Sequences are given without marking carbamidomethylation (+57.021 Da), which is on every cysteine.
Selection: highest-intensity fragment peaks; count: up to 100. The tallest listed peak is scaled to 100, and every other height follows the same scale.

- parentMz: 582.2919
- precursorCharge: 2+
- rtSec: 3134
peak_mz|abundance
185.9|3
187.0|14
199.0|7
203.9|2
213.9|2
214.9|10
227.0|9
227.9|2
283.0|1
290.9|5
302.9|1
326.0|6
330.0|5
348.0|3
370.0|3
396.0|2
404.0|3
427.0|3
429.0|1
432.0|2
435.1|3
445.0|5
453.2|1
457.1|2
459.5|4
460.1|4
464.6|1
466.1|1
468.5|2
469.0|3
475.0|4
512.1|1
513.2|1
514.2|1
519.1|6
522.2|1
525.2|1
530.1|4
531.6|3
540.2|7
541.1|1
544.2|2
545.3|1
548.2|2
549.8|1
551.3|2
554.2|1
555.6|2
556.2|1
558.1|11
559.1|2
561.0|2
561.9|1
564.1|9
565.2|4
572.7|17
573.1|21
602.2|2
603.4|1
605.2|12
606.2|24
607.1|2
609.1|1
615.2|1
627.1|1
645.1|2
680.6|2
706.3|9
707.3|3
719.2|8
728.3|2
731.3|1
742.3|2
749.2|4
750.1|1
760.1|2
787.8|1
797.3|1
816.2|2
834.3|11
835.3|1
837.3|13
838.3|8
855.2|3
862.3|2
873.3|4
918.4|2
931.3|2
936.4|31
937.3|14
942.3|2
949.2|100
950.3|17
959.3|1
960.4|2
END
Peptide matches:
#1 TLDDLSDLSGK (about even)
#2 TIDDLSDLSGK (about even)
These differ only by I and L, which have the same mass.
Precursor neutral mass: 1162.569 Da
Fragment ions for the first candidate:
203.9,y2
290.9,y3
404.0,y4
519.1,y5
606.2,y6
719.2,y7
834.3,y8
949.2,y9
475.0,y9^2
531.6,y10^2
214.9,b2
330.0,b3
445.0,b4
558.1,b5
760.1,b7
873.3,b8
960.4,b9
185.9,y2-18
931.3,y9-18
427.0,b4-18
540.2,b5-18
855.2,b8-18
187.0,a2 or y2-17
573.1,parent-18^2
541.1,b5-18+i
559.1,b5+i
607.1,y6+i
835.3,y8+i
950.3,y9+i

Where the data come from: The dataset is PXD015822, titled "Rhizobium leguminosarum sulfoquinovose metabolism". The sample was prepared from Rhizobium cf. leguminosarum. Sample details: material: whole cell lysate; treatment: sulfoquinovose. Proteolysis was carried out with trypsin. Precursors were fragmented using CID; instrument: LTQ Orbitrap Elite. Expect fragment mass errors of up to 0.5 m/z.